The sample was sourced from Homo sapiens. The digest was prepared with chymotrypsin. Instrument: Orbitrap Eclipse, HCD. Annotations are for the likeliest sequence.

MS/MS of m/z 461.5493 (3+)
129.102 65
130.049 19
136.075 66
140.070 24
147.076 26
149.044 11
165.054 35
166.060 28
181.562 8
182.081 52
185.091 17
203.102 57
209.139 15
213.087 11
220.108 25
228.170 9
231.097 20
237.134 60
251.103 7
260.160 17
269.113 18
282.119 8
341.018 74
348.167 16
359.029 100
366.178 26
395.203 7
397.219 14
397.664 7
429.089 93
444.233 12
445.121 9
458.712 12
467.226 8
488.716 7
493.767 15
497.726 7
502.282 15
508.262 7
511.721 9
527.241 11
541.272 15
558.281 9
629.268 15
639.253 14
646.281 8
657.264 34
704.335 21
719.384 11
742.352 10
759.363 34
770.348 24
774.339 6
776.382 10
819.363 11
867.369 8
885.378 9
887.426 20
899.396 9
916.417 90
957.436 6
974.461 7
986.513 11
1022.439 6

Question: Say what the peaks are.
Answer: y1 +Q 147.08 | y2 +I 260.16 | y3 +H 397.22 | y5 +GS 541.27 | y6 +Y 704.34 | y7 +D 819.36 | y8 +P 916.42 | y8++ 458.71 | y9++ +H 527.24 | b2 +TE 231.10 | b4 +VH 467.23 | b8 899.40 | y1-NH3 130.05 | b2-H2O 213.09 | a2 203.10 | int. GSH 282.12 | int. EVH-H2O 348.17 | int. EVH 366.18 | int. GSHI 395.20 | int. PDYGSH 657.26 | imm. Y 136.08

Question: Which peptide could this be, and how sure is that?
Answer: TEVHPDYGSHIQ (99%)

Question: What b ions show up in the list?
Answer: b2, b4 and b8.

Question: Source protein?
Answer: Catalase (CAT, P04040), residues 483 to 494.

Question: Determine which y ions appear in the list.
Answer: y1, y2, y3, y5, y6, y7, y8 and y9.